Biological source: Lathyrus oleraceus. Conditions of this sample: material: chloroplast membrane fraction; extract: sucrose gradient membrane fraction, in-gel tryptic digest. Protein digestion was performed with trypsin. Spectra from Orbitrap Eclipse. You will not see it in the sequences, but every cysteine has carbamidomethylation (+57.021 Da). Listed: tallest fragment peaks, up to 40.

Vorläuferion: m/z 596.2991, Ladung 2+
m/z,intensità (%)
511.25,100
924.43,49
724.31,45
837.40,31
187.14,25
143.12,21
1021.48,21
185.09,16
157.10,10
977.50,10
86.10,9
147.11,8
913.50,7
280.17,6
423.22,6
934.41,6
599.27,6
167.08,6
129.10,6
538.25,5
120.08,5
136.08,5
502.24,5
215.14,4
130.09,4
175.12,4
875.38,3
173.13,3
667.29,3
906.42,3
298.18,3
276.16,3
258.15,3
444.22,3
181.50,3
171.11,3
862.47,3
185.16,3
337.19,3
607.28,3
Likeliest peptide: GLPSIGEDFEK (firm)
Mass error: +1.4 ppm; Backbone bonds with an ion: 9 of 10; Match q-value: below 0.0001; Source protein: Protein LOW PSII ACCUMULATION 1 (KIW84_030999, A0A9D5B016); Position in protein: 352-362; Neutral mass: 1190.584 Da; Residues whose order the peaks leave open: G1-L2
Labelled peaks:
imm. L/I: 86.10
imm. F: 120.08
y1-H2O: 129.10
y1-NH3: 130.09
a2: 143.12
y1: 147.11
PS-CO internal: 157.10
PS-H2O internal: 167.08
b2: 171.11
PS internal: 185.09
y2-H2O: 258.15
y2: 276.16
LPS-H2O internal: 280.17
LPS internal: 298.18
b4-H2O: 337.19
y3: 423.22
y9-H2O 2+: 502.24
y9 2+: 511.25
y4: 538.25
y5: 667.29
y6: 724.31
y7: 837.40
y8-H2O: 906.42
y8: 924.43
y9: 1021.48